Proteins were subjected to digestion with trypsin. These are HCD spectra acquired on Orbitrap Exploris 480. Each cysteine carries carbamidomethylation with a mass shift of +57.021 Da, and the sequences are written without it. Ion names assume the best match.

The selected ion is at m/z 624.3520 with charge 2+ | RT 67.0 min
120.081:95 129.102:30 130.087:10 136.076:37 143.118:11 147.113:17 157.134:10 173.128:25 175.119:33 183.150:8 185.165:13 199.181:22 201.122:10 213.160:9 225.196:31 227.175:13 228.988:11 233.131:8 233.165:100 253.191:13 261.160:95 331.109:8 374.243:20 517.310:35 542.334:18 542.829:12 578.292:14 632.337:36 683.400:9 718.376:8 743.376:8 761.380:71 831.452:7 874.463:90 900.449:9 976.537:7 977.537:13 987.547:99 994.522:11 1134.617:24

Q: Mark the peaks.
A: 120.081 (imm F), 175.119 (y1+), 199.181 (int. LL-CO), 227.175 (int. LL), 233.165 (a2+), 261.160 (b2+), 374.243 (b3+), 517.310 (y4+), 632.337 (y5+), 743.376 (y6-H2O+), 761.380 (y6+), 874.463 (y7+), 987.547 (y8+), 1134.617 (y9+)

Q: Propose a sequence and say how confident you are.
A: IFLLEDLQTR
Probability: 99%
Not ruled out: -

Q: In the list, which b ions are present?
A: b2 and b3.